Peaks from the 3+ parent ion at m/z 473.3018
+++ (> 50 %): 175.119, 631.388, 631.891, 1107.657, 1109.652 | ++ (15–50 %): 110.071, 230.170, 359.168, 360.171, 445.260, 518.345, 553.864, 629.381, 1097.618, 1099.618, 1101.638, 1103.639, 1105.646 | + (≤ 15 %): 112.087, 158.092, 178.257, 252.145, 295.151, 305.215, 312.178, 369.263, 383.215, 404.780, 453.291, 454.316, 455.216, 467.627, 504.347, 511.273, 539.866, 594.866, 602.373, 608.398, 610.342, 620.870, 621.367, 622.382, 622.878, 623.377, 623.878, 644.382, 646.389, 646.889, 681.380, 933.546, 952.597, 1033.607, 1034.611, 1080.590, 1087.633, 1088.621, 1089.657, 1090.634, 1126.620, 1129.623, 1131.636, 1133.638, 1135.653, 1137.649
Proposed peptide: (+304.21)-K(+304.21)AVQAHR (confidence 99%)
Mods: a TMTpro tag on the N-terminus and a TMTpro tag on K1 | Formula: C50[13C]14H110N16[15N]4O15 | Intensity explained: 21% | Bonds covered: 6 of 6 | Protein's organism: Mus musculus | Measured neutral mass: 1416.884 Da | Stretches of unproven order: none
Ions assigned:
| m/z | ion |
|---|---|
| 110.071 | Imm-H |
| 112.087 | Imm-R-NH3 |
| 158.092 | y1-NH3 |
| 175.119 | y1 |
| 295.151 | y2-NH3 |
| 305.215 | whole tag |
| 312.178 | y2 |
| 369.263 | b1++ |
| 383.215 | y3 |
| 404.780 | b2++ |
| 454.316 | b3++ |
| 467.627 | prec-NH3+++ |
| 511.273 | y4 |
| 518.345 | b4++ |
| 553.864 | b5++ |
| 610.342 | y5 |
| 681.380 | y6 |

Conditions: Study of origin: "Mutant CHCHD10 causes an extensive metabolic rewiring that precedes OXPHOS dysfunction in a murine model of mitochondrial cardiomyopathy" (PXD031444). The biological source of the sample is Mus musculus. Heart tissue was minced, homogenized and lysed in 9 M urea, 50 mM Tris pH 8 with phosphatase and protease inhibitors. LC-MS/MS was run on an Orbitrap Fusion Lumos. The sample: material: heart. Protein cleavage by trypsin. Instrument = Orbitrap Fusion Lumos; fragmentation = HCD.